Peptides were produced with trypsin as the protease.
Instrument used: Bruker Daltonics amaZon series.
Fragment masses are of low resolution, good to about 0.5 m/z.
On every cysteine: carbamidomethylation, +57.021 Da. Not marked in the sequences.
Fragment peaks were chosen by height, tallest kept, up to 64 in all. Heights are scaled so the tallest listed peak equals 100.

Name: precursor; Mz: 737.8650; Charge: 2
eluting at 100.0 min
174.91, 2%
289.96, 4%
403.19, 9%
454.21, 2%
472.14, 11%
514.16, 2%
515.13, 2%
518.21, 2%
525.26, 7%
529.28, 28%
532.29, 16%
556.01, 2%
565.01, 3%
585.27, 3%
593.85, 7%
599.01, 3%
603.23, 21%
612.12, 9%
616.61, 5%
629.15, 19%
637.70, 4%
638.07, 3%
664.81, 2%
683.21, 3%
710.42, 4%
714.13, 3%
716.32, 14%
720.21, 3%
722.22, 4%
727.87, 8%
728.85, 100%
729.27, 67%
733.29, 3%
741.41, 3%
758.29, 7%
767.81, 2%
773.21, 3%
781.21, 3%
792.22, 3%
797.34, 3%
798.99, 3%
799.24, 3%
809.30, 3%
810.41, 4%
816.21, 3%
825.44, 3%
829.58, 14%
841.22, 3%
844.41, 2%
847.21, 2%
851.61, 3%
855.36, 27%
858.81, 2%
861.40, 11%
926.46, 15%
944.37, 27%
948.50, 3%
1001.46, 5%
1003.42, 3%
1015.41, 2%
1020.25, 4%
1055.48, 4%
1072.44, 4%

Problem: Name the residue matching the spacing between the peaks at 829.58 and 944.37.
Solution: The residue mass of aspartate (D) is 115.03, which matches the gap of 114.79.

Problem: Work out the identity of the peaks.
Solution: 289.96 y2 +DR | 532.29 y4 +EL | 603.23 y5 +A | 716.32 y6 +L | 829.58 y7 +L | 944.37 y8 +D | 515.13 y4-17 | 629.15 b5-17 | 855.36 b7-17 | 403.19 y3 or b3 | 926.46 y8-18 or b8-17 | 728.85 p-18(2+)

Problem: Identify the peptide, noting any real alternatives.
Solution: QCNQDLLAELDR
Probability: 99%

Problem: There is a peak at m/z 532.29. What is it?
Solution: m/z 532.29 represents y4, namely the last 4 residues (ELDR), charge 1+.